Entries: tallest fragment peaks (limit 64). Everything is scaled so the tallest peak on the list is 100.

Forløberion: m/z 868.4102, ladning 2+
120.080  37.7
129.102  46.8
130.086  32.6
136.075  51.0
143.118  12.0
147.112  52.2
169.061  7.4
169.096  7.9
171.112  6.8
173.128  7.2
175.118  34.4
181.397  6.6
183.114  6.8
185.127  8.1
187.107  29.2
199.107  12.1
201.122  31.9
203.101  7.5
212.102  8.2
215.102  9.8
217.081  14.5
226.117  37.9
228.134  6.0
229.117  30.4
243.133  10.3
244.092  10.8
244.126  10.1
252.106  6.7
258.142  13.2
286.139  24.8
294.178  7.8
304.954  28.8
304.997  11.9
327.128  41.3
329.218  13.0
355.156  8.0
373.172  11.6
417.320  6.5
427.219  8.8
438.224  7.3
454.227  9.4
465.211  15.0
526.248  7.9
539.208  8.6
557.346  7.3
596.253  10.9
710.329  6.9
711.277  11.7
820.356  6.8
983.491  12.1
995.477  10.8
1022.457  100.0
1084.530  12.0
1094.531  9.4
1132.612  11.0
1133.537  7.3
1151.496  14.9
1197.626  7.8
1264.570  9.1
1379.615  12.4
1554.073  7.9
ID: VSGIDLEPTIDMSC(cam)AK
Match confidence: very high
Runners-up: none
Intensity explained: 48% | Order not shown by the fragments: V1-S2, P8-I10, S13-A15
Ions assigned: 1022.457 = y9; 147.112 = y1; 129.102 = y1-H2O; 226.117 = b3-H2O; 130.086 = y1-NH3; 201.122 = y2-NH3; 187.107 = b2; 286.139 = int GID; 465.211 = y4; 1151.496 = y10; 258.142 = int SGI; 1379.615 = y12; 711.277 = y6; 373.172 = int SGID; 596.253 = y5; 244.126 = b3; 454.227 = b5-H2O; 1264.570 = y11; 427.219 = int PTID; 169.096 = b2-H2O

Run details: The sample is from Mus musculus. Recorded for this sample: material: male germ cells; fraction: fraction 1. Protein digestion was performed with trypsin. The mass spectrometer used was Q Exactive HF, with HCD as the fragmentation method.